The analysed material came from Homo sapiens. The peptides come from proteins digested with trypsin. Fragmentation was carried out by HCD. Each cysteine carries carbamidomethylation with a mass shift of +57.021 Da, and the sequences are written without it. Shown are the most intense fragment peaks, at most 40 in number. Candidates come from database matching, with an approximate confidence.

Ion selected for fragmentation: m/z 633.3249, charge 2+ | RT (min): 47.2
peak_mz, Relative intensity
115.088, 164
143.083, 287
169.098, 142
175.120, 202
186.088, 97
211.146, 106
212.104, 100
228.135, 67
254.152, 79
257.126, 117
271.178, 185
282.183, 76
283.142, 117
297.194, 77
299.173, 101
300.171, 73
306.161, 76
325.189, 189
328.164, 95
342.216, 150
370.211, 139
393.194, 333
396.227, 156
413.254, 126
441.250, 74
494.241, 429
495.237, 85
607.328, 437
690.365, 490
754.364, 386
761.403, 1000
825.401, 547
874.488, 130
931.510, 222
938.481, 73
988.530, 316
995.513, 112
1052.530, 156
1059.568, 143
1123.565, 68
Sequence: AAAGGLAM(+15.99)LTSMR
Est. probability: 99%
Formula: C51H92N16O17S2 | Mass error: +6.7 ppm | Bonds covered: 11 of 12 | Source protein: Protein unc-45 homolog A (UNC45A, Q9H3U1) | Location: 837-849 | Organism: Homo sapiens | Precursor neutral mass: 1264.635 Da
Matched peaks: 761.403 [y7-CH4SO] | 825.401 [y7] | 690.365 [y6-CH4SO] | 607.328 [y5] | 494.241 [y4] | 754.364 [y6] | 393.194 [y3] | 988.530 [y10-CH4SO] | 143.083 [b2] | 931.510 [y9-CH4SO] | 175.120 [y1] | 115.088 [a2] | 1052.530 [y10] | 1059.568 [y11-CH4SO] | 874.488 [y8-CH4SO] | 413.254 [a6] | 257.126 [int(AAGG)] | 995.513 [y9] | 299.173 [int(AGGL)] | 186.088 [int(AGG)] | 328.164 [b5] | 306.161 [y2] | 441.250 [b6] | 938.481 [y8] | 300.171 [a5] | 1123.565 [y11] | 228.135 [int(GGL)]